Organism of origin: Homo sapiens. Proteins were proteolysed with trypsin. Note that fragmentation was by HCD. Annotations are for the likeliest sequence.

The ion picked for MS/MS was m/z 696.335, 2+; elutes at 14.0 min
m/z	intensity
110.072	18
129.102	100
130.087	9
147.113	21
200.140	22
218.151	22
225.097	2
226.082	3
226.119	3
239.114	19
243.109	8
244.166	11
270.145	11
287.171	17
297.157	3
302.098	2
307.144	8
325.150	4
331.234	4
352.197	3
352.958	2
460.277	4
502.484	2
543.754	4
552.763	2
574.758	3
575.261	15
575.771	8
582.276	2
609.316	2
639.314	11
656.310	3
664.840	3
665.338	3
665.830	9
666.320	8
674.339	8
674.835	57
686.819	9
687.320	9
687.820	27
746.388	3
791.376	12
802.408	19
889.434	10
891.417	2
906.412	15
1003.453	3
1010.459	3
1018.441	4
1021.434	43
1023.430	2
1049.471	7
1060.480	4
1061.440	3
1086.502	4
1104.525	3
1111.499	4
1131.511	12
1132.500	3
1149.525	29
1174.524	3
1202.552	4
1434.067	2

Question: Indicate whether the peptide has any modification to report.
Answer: Yes (carbamylation on the N-terminus).

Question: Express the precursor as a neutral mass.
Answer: Subtract 1.00728 from the m/z and multiply the result by 2: 1390.655 Da.

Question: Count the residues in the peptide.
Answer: 12 residues in total.

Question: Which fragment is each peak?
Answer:
* 147.113 = y1 +K
* 218.151 = y2 +A
* 331.234 = y3 +I
* 460.277 = y4 +E
* 791.376 = y7 +TDD
* 906.412 = y8 +D
* 1021.434 = y9 +D
* 1149.525 = y10 +K
* 575.261 = y10(2+)
* 639.314 = y11(2+) +K
* 1061.440 = b9
* 1174.524 = b10 +I
* 129.102 = y1-18
* 130.087 = y1-17
* 200.140 = y2-18
* 1131.511 = y10-18
* 1132.500 = y10-17
* 226.119 = b2-17
* 687.820 = parent-17(2+)

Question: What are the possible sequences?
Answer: (carb)-AKKDDTDDEIAK - very strong, 99%

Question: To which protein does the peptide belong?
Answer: Calnexin (CANX, P27824), residues 88 to 99.

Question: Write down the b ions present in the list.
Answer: b9 and b10.